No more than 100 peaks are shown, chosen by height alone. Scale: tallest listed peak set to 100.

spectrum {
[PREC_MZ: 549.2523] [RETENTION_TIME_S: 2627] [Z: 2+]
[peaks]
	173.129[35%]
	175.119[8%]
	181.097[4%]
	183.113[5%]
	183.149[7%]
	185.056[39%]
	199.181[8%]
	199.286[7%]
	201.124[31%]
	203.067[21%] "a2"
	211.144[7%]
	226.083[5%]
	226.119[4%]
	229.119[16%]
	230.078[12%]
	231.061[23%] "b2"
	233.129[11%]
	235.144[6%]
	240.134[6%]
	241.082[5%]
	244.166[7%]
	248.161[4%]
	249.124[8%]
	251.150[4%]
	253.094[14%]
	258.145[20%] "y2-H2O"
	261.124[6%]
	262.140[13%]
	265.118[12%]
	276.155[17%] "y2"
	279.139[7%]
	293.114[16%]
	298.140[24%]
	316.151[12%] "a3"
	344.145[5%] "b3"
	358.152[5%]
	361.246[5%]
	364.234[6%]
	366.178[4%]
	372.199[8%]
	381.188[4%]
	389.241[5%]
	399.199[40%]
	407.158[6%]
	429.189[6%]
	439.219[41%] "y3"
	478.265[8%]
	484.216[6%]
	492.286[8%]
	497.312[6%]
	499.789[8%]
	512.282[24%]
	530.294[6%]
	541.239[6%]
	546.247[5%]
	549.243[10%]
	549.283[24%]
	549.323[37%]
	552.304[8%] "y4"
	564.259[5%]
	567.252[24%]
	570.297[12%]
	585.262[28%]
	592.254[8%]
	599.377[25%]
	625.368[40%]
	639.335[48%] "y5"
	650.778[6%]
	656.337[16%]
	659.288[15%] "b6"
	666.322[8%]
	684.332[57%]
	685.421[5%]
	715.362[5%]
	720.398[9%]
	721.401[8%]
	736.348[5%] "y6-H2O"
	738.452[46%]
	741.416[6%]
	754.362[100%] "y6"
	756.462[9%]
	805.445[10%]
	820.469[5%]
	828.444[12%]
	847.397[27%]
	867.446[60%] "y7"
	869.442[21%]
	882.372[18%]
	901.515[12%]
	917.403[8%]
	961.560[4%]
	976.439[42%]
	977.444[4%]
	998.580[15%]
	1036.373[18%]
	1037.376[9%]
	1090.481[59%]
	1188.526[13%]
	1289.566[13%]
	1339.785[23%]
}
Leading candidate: DDLDSIYEK
Conf.: confident
Other possibilities: none
Molecular formula: C47H72N10O20 | Theoretical neutral mass: 1096.4924 Da | Bonds covered: 6 of 8 | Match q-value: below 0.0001 | Protein match: ParB/RepB/Spo0J family partition protein (parB, A0A0B7GWC7) | Location: 291-299 | Measured neutral mass: 1096.490 Da

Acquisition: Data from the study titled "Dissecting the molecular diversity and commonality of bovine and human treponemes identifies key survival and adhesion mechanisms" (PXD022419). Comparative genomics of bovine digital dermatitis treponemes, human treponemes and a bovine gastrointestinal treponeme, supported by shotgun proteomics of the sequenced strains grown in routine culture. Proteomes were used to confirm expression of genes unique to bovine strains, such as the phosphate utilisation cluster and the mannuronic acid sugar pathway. The sample: organism: Treponema phagedenis; material: cell pellet. The peptides result from digestion with trypsin. Run on Q Exactive.